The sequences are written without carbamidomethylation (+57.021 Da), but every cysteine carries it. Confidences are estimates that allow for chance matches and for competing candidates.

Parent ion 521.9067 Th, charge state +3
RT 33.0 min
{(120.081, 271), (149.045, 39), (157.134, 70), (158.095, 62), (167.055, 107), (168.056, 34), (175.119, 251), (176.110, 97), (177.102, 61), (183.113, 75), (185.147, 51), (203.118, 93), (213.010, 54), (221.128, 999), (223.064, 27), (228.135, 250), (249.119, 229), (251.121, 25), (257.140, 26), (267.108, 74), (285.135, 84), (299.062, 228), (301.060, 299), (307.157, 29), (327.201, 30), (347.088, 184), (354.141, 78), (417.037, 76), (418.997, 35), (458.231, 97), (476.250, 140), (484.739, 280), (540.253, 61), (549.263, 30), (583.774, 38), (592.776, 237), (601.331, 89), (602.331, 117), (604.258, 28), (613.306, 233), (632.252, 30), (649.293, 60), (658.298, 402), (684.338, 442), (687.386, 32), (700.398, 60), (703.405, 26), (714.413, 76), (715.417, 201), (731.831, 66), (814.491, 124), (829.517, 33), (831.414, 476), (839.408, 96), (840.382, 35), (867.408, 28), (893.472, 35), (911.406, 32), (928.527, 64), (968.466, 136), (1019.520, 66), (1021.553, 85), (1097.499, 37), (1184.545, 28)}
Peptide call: TFMSEHFAHETAR
Est. probability: 99%
PTMs: none
Calculated mass: 1562.6936 Da
Precursor mass error: +3.0 ppm
Explained intensity: 56%
Bonds covered: 10 of 12
Protein: Carbonic anhydrase (BAB1_1837, Q2YLK1)
Precursor neutral mass: 1562.698 Da
Order taken from the database: E10-A12
Annotation:
175.119	y1
476.250	y4
613.306	y5
307.157	y5 2+
684.338	y6
831.414	y7
968.466	y8
484.739	y8 2+
549.263	y9 2+
1184.545	y10
592.776	y10 2+
658.298	y11 2+
731.831	y12 2+
540.253	y9-H2O 2+
583.774	y10-H2O 2+
649.293	y11-H2O 2+
221.128	a2
257.140	internal-HF-CO
267.108	internal-EH
285.135	internal-HF
354.141	internal-SEH
120.081	imm. F

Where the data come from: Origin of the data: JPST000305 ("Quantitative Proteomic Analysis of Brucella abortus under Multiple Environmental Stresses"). The sample originates from Brucella abortus. Experimental condition: strain: 104-M; material: cells. Cleavage enzyme: trypsin. Spectrometer: Q Exactive.